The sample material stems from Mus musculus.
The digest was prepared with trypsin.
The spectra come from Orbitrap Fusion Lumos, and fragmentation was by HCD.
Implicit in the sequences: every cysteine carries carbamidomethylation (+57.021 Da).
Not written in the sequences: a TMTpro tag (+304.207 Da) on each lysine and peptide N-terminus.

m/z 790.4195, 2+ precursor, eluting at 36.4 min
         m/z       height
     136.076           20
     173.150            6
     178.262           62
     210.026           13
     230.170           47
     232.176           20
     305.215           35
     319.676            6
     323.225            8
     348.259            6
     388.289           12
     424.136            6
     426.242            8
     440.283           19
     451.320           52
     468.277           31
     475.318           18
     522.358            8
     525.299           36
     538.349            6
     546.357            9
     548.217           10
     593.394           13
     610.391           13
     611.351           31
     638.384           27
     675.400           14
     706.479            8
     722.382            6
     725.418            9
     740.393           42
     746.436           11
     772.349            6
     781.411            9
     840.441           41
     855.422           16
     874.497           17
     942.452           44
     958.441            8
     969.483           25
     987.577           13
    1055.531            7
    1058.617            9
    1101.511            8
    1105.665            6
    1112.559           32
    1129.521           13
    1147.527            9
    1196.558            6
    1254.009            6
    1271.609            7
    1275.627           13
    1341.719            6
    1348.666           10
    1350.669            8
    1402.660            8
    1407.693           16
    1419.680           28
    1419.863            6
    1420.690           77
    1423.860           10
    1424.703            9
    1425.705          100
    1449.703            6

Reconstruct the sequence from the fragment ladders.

Precursor at m/z 790.4195 and 2+, hence neutral mass 1578.824 Da.

The y-ion series, read from the C-terminus, with a start of 19.018 (water plus a proton):
y1 451.320: +432.302 = K(+304.21)
y2 611.351: +160.031 = C(+57.02)
y3 740.393: +129.042 = E
y4 855.422: +115.029 = D
y5 942.452: +87.030 = S
y6 1055.531: +113.079 = L/I
y7 1112.559: +57.028 = G
MH+ minus the last y ion: 467.27 = Y with the terminal +304.21

b ions in order from the N-terminus, measured from a proton (1.007):
b1 468.277: +467.270 = Y with the terminal +304.21
b2 525.299: +57.022 = G
b3 638.384: +113.085 = L/I
b4 725.418: +87.034 = S
b5 840.441: +115.023 = D
b6 969.483: +129.042 = E
b7 1129.521: +160.038 = C(+57.02)
The gap from the last b ion to the whole peptide (MH+, less water) is 432.30, which corresponds to K(+304.21)

The match is YGISDECK (calculated mass 1578.821 Da). The mass differences alone cannot distinguish L from I.

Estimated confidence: confident
Matched peaks:
ion	m/z
Y immonium	136.076
intact tag	305.215
a1	440.283
y1	451.320
b1	468.277
b2	525.299
a3	610.391
y2	611.351
b3	638.384
y3-H2O	722.382
b4	725.418
y3	740.393
prec-H2O++	781.411
b5	840.441
y4	855.422
y5	942.452
b6	969.483
y6	1055.531
y7	1112.559
b7	1129.521